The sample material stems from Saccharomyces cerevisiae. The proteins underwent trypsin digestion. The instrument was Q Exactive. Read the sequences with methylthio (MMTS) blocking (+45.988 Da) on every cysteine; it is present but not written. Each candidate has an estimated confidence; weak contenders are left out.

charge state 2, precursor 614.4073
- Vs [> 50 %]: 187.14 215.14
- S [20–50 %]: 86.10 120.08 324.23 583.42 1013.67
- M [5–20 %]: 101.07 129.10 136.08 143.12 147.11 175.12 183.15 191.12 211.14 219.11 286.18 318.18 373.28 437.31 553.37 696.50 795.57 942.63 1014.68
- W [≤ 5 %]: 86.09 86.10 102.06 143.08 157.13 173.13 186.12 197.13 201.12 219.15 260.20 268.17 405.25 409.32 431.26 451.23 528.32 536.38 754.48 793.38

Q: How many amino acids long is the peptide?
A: Peptide length = 11 residues.

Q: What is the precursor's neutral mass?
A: First m/z − 1.00728, then × 2: 1226.800 Da.

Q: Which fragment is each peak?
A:
- 147.11: y1
- 260.20: y2
- 373.28: y3
- 583.42: y5
- 696.50: y6
- 795.57: y7
- 942.63: y8
- 1013.67: y9
- 215.14: b2
- 286.18: b3
- 129.10: y1-H2O
- 197.13: b2-H2O
- 268.17: b3-H2O
- 187.14: a2
- 183.15: int IP-CO
- 191.12: int AF-CO
- 211.14: int IP
- 219.11: int AF
- 318.18: int AFV
- 324.23: int IPI
- 431.26: int LAFV
- 437.31: int IPIL
- 86.10: L/I immonium
- 120.08: F immonium

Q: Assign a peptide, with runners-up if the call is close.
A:
1. TLAFVIPILIK (prob. 0.99)

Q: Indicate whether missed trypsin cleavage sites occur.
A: No missed sites.

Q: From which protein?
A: Pre-mRNA-splicing ATP-dependent RNA helicase PRP28 (PRP28, P23394), residues 228 to 238.

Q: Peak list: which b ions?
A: b2 and b3.